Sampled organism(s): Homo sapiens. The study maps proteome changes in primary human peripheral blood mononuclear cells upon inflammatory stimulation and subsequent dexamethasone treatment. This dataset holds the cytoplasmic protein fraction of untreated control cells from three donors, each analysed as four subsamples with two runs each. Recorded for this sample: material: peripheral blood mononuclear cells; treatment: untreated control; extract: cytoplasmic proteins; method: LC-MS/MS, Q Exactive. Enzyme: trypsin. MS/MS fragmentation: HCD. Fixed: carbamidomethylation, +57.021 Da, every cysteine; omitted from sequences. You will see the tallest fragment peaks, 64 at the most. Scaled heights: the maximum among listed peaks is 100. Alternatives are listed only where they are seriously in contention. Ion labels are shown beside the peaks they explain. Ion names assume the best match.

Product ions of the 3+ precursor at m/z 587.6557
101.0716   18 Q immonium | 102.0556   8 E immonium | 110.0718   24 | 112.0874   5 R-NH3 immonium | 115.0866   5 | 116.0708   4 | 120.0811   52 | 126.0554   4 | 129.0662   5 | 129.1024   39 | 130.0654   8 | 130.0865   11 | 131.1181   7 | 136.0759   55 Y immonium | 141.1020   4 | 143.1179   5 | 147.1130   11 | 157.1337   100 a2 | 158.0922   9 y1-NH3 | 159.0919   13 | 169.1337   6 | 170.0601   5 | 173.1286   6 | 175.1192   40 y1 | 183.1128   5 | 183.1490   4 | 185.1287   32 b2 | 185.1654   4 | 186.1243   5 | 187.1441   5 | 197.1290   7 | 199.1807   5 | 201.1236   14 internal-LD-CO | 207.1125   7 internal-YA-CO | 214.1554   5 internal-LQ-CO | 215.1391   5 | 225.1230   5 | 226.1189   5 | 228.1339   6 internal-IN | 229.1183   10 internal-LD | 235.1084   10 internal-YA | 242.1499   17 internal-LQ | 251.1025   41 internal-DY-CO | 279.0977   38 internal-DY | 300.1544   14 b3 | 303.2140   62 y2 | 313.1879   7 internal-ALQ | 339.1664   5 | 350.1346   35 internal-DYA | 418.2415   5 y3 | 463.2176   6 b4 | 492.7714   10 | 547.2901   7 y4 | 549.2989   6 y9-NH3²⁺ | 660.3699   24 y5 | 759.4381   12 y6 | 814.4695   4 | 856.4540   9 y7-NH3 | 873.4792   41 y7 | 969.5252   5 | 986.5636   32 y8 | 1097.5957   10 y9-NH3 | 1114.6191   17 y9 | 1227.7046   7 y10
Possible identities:
1. ALDYALQINVIEDKR	99%
Modifications: none
Molecular formula: C78H129N21O25
Explained intensity: 72%
Backbone bonds with an ion: 13 of 14
Protein: Arf-GAP with coiled-coil, ANK repeat and PH domain-containing protein 1 (ACAP1, Q15027)
Position in protein: 170-184
Observed mass: 1759.945 Da
Residues whose order the peaks leave open: A1-L2